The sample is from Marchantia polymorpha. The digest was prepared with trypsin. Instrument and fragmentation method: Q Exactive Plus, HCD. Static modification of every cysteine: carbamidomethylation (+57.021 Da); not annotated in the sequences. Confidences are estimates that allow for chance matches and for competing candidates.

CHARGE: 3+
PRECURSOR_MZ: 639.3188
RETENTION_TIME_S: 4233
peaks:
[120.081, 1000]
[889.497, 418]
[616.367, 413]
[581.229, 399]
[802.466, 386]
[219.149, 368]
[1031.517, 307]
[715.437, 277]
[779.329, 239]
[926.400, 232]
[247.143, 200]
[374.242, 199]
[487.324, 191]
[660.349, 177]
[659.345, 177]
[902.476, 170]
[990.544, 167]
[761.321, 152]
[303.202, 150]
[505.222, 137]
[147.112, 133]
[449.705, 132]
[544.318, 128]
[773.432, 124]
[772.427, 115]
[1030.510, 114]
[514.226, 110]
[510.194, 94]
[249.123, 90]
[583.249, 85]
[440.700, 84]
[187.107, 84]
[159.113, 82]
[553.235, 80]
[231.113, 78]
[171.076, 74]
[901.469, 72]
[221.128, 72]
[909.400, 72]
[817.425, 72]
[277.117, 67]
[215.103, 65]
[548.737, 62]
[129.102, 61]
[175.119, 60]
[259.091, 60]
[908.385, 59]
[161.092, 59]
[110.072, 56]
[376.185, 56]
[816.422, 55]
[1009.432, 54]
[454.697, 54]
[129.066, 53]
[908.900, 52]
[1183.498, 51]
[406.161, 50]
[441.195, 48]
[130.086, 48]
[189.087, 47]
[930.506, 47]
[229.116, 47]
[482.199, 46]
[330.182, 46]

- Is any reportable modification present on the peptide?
  No modification to report.

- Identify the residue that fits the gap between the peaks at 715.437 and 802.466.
  A gap of 87.029 fits serine (S), residue mass 87.032.

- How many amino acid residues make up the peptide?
  19 residues in total.

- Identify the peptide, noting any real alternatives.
  AGEDHAPTFTSSVEIAGVK [99%]

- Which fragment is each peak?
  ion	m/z
y1	147.11
y3	303.20
y4	374.24
y5	487.32
y6	616.37
y7	715.44
y8	802.47
y9	889.50
y10	990.54
b2	129.07
b5	510.19
b6	581.23
b8	779.33
b9	926.40
b10^2	514.23
y1-H2O	129.10
y1-NH3	130.09
b8-H2O	761.32
b9-H2O	908.39
b9-H2O^2	454.70
b10-H2O	1009.43
b10-H2O^2	505.22
b11-H2O^2	548.74
b12-H2O	1183.50
a5	482.20
a6	553.24
internal-SV-CO	159.11
internal-TS-CO	161.09
internal-TS-H2O	171.08
internal-SV	187.11
internal-TS	189.09
internal-TF-CO	221.13
internal-VE	229.12
internal-TF-H2O	231.11
internal-TF	249.12
imm. H	110.07
imm. F	120.08

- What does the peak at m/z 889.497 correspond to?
  The peak at m/z 889.497 is the ion y9, which here means the last 9 residues (SSVEIAGVK), charge 1+.

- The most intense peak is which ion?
  m/z 120.081, ion imm. F, the immonium ion of phenylalanine.

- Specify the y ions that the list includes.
  y1, y3, y4, y5, y6, y7, y8, y9 and y10.